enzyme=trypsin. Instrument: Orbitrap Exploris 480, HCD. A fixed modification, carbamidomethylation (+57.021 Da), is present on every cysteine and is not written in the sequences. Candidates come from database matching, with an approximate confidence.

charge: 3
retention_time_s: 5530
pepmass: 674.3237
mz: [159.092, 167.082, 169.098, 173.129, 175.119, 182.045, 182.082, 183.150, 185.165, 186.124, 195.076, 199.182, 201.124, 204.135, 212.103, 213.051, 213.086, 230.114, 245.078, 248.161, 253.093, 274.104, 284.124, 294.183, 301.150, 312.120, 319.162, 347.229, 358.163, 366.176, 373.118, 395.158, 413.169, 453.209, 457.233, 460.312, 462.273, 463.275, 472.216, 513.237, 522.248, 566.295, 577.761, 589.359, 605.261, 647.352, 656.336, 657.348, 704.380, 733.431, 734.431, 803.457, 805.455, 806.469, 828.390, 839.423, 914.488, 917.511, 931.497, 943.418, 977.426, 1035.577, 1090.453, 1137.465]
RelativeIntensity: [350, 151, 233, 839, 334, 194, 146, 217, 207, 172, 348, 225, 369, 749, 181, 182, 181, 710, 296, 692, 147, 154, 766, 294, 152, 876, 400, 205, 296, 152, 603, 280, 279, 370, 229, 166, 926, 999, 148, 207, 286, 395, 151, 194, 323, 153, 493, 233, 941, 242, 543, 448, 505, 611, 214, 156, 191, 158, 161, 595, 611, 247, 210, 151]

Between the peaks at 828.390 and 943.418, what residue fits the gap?
The peaks are 115.028 apart, matching aspartate (D) with residue mass 115.027.

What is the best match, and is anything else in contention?
1. SIDHIFDDM(+15.99)QVDELVTK (high)

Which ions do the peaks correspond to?
a2 at 173.129, b2 at 201.124, y2 at 248.161, y3 at 347.229, DEL internal at 358.163, IDH internal at 366.176, b4 at 453.209, VDEL internal at 457.233, y4 at 460.312, b8^2+ at 472.216, b5 at 566.295, y5 at 589.359, y6 at 704.380, y7 at 803.457, b7 at 828.390, y8-NH3 at 914.488, y8 at 931.497, b8 at 943.418, b9 at 1090.453

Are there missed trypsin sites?
Zero.